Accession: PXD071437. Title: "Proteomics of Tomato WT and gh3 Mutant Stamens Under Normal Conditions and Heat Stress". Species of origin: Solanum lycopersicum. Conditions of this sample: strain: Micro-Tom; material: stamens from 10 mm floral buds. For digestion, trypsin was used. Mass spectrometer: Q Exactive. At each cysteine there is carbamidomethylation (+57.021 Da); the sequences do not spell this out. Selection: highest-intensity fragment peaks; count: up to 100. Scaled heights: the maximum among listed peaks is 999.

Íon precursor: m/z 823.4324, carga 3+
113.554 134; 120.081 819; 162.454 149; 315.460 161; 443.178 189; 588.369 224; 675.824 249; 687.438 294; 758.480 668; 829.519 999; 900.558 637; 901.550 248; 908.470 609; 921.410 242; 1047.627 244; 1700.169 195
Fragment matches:
ion	m/z
imm(F)	120.081
internal PSEE	443.178
y(6)	588.369
b(12)²⁺	675.824
y(7)	687.438
y(8)	758.480
y(9)	829.519
y(10)	900.558
b(8)	908.470
y(11)	1047.627
Sequences that fit:
1. TTNLPHMLPSEEAFAAAVSALGIK (90%)
Chemical formula: C110H178N28O34S
Calculated monoisotopic mass: 2467.2781 Da
Bonds covered: 8 of 23
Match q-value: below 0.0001
Residues the ladder does not order: T1-L8, P9-E12, S19-K24